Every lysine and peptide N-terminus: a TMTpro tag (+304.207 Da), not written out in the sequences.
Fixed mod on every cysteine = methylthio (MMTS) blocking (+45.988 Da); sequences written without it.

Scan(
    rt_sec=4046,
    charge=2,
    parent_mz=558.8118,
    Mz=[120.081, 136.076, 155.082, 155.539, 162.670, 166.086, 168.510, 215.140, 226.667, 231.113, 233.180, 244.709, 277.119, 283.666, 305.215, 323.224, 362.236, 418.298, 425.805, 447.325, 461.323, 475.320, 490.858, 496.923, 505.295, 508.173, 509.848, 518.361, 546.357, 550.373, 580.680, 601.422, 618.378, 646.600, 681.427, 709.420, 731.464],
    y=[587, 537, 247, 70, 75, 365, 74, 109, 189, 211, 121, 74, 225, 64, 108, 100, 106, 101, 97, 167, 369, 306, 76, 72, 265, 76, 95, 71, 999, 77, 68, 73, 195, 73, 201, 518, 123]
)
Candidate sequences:
#1 GIAYIEF [95%]
Mods: only the fixed ones
Molecular formula: C48[13C]7H82N8[15N]2O14
Precursor mass error: -8.7 ppm
Matched intensity: 58%
Bonds covered: 5 of 6
Protein match: Nucleolin (NCL, P19338)
Position in protein: 430-436
Observed mass: 1115.609 Da
Specificity: one end was not made by the enzyme
Order not shown by the fragments: I5-E6
Peak identities: y1 166.086, b1 362.236, b2 475.320, b3 546.357, b4 709.420, y2-H2O 277.119, a2 447.325, a3 518.361, a4 681.427, F immonium 120.081, Y immonium 136.076, cleaved tag 305.215

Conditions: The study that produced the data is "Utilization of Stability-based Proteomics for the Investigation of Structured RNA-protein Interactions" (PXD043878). The sample analysed here came from Homo sapiens. Sample conditions: strain: LNCaP; material: nuclear lysate. For digestion, trypsin was used. The spectra come from Orbitrap Exploris 480, and fragmentation was by HCD.